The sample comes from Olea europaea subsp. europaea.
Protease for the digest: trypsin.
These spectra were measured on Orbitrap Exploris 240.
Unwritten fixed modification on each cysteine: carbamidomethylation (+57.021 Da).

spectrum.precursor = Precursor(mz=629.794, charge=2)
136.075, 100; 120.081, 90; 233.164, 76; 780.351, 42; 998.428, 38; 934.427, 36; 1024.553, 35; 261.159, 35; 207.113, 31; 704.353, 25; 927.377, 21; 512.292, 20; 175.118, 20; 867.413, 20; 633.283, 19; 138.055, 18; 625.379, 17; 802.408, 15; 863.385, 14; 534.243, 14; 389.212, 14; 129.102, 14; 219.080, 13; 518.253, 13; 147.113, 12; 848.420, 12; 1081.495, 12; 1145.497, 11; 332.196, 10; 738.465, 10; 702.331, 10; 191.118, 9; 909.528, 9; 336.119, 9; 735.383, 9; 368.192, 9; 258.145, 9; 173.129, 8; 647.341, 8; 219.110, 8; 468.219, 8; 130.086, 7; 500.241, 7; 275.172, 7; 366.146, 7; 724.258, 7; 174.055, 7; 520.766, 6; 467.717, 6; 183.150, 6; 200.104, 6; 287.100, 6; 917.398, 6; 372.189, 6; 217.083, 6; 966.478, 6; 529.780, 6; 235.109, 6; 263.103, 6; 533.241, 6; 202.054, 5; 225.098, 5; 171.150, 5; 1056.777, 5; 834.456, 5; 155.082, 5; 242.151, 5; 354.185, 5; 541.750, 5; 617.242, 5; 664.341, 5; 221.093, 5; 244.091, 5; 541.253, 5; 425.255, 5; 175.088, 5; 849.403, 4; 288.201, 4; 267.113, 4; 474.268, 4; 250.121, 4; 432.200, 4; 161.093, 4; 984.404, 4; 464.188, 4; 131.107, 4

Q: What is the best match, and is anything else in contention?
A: IFAM[+15.9949]FDENQK
Match confidence: high, 99%

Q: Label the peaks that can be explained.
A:
m/z 147.11: y1
m/z 275.17: y2
m/z 389.21: y3
m/z 518.25: y4
m/z 633.28: y5
m/z 780.35: y6
m/z 927.38: y7
m/z 464.19: y7^2+
m/z 998.43: y8
m/z 1145.50: y9
m/z 261.16: b2
m/z 332.20: b3
m/z 984.40: b8
m/z 129.10: y1-H2O
m/z 130.09: y1-NH3
m/z 258.15: y2-NH3
m/z 372.19: y3-NH3
m/z 500.24: y4-H2O
m/z 863.39: y7-CH4SO
m/z 432.20: y7-CH4SO^2+
m/z 934.43: y8-CH4SO
m/z 1081.50: y9-CH4SO
m/z 233.16: a2
m/z 366.15: internal FAM[+15.9949]
m/z 120.08: imm(F)

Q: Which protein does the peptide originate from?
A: Glucan endo-1,3-beta-glucosidase, acidic-like (OLEA9_A066957, A0A8S0T8E1), residues 310 to 319.

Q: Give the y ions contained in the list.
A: y1, y2, y3, y4, y5, y6, y7, y8 and y9.

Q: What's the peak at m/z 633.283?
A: m/z 633.283, ion y5, the last 5 residues (DENQK), charge 1+.

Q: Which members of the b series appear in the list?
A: b2, b3 and b8.